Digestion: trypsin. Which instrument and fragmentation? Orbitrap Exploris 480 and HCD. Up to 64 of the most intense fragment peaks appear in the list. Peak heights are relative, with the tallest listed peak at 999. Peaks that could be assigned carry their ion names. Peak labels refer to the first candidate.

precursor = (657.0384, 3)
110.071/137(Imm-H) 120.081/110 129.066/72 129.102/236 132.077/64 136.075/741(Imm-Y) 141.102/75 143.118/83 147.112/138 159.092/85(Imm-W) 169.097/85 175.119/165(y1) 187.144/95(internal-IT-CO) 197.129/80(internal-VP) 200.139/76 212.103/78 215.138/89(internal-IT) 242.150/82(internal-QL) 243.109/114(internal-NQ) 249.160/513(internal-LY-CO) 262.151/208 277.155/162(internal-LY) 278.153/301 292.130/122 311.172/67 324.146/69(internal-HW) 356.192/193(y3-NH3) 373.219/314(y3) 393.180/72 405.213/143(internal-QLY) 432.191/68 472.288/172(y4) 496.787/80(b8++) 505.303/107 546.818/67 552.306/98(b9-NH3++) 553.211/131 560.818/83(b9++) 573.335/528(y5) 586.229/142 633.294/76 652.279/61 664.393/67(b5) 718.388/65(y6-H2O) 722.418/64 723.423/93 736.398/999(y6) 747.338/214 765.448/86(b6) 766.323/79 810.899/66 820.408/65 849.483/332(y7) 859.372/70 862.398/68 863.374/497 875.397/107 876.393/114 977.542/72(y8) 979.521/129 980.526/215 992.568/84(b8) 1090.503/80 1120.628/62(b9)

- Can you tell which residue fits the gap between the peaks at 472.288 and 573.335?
  The gap is 101.047, which matches threonine (T), residue mass 101.048.

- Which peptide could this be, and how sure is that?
  1) VKHWITINQLYTVPTR - near certain

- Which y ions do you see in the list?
  y1, y3, y4, y5, y6, y7 and y8.

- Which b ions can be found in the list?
  b5, b6, b8 and b9.

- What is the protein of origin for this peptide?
  Myrosinase (Q00326, Brassica napus), residues 199 to 214; the same sequence is also encoded elsewhere (other genes: 33).